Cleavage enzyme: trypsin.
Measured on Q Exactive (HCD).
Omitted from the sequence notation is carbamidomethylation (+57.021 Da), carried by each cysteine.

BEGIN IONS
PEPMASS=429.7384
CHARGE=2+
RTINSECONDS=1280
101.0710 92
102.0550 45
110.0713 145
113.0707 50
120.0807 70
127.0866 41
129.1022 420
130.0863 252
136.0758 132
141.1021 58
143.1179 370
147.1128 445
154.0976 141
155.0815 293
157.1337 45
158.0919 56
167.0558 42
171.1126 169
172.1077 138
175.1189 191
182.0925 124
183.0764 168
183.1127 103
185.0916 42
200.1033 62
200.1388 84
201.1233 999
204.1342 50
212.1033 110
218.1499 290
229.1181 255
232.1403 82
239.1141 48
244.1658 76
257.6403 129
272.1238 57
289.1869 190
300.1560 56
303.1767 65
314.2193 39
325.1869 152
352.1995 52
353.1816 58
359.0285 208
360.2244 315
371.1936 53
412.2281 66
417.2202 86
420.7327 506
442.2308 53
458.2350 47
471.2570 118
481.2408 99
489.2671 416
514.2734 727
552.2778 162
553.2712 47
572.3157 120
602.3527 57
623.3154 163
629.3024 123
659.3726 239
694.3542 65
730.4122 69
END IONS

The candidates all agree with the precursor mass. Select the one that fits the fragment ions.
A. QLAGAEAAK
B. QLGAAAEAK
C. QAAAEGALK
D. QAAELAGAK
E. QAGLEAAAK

E, which is QAGLEAAAK. Number of matched b and y ions: 5 for A, 4 for B, 4 for C, 5 for D and 9 for E.

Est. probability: 0.99
Peak annotations: 147.1128 = y1 +K, 218.1499 = y2 +A, 289.1869 = y3 +A, 360.2244 = y4 +A, 489.2671 = y5 +E, 602.3527 = y6 +L, 659.3726 = y7 +G, 730.4122 = y8 +A, 200.1033 = b2 +QA, 129.1022 = y1-H2O, 130.0863 = y1-NH3, 200.1388 = y2-H2O, 201.1233 = y2-NH3, 471.2570 = y5-H2O, 182.0925 = b2-H2O, 183.0764 = b2-NH3, 239.1141 = b3-H2O, 352.1995 = b4-H2O, 353.1816 = b4-NH3, 481.2408 = b5-H2O, 552.2778 = b6-H2O, 623.3154 = b7-H2O, 694.3542 = b8-H2O, 101.0710 = a1, 172.1077 = a2, 420.7327 = precursor-H2O++, 143.1179 = int. GL-CO, 171.1126 = int. GL, 272.1238 = int. EAA, 300.1560 = int. GLE, 371.1936 = int. AGLE, 102.0550 = imm E